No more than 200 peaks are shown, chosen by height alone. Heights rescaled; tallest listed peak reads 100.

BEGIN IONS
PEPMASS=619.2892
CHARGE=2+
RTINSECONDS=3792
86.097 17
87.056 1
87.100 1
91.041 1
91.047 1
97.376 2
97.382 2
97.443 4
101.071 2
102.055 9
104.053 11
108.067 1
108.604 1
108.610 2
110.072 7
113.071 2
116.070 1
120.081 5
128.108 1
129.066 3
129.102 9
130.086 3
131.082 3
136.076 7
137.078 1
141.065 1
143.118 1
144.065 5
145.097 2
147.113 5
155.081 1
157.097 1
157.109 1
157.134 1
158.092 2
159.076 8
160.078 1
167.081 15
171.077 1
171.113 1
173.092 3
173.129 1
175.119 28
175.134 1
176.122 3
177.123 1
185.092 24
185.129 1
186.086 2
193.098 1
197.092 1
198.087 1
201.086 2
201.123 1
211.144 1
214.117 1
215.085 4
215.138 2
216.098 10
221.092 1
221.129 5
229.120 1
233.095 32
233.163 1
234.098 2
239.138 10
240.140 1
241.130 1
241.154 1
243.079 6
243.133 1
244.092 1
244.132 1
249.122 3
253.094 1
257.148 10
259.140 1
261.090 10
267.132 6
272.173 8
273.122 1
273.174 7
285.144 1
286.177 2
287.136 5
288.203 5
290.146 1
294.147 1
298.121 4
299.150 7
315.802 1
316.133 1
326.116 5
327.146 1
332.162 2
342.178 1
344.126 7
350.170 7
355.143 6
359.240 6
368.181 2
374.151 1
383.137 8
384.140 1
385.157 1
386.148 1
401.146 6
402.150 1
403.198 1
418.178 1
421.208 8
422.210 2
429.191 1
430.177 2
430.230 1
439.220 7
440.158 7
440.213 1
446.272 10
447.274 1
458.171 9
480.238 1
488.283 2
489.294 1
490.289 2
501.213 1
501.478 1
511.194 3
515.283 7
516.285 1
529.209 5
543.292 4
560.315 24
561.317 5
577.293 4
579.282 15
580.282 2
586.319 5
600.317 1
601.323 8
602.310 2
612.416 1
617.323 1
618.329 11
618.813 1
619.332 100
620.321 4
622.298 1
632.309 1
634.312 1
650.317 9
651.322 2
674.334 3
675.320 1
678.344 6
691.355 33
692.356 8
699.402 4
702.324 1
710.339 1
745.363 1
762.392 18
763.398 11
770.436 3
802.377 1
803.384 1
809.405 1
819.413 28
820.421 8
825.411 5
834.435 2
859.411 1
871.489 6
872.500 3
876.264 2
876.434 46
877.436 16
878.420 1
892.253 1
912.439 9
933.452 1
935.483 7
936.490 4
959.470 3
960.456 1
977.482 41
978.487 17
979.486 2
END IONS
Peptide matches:
  EMTGGAMNSALR 0.99
Chemical formula: C48H84N16O18S2; Calculated mass: 1236.5591 Da; Share of listed intensity explained: 48%; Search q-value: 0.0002; Taxon: Mus musculus; Neutral mass: 1236.564 Da
Assignments: imm(L/I) = 86.097; imm(N) = 87.056; imm(L/I) iso1 = 87.100; int(GA-CO) = 101.071; a1 = 102.055; imm(M) = 104.053; int(GA) = 129.066; int(TG-CO) = 131.082; int(TG-H2O) = 141.065; y1-H2O = 157.109; int(AL-CO) = 157.134; y1-NH3 = 158.092; int(TG) = 159.076; int(TG) iso1 = 160.078; y1 = 175.119; y1 iso1 = 176.122; y1 iso2 = 177.123; int(AL) = 185.129; int(GGA) = 186.086; int(TGG-H2O) = 198.087; int(TGG) = 216.098; a2 = 233.095; a2 iso1 = 234.098; b2-H2O = 243.079; b2 = 261.090; int(TGGA) = 287.136; y2 = 288.203; b3-H2O = 344.126; y3 = 359.240; int(GAMN) = 374.151; b4-H2O = 401.146; b4-H2O iso1 = 402.150; y4 = 446.272; y4 iso1 = 447.274; b5-H2O = 458.171; y10-H2O²⁺ = 480.238; b6-H2O = 529.209; y5-NH3 = 543.292; y5 = 560.315; y5 iso1 = 561.317; y6-NH3 = 674.334; y6 = 691.355; y6 iso1 = 692.356; y7-NH3 = 745.363; y7 = 762.392; y7 iso1 = 763.398; y8 = 819.413; y8 iso1 = 820.421; y9-NH3 = 859.411; y9 = 876.434; y9 iso1 = 877.436; y10-H2O = 959.470; y10-NH3 = 960.456; y10 = 977.482; y10 iso1 = 978.487; y10 iso2 = 979.486

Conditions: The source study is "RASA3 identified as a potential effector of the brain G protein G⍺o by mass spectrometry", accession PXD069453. The sample is from Mus musculus. The sample: material: whole brain lysate immunoprecipitate; treatment: anti-Gαo IP, GDP; dose: 100 µM nucleotide; extract: gel plug in-gel tryptic digest. Cleaved with trypsin. Instrument = Q Exactive Plus; fragmentation = HCD.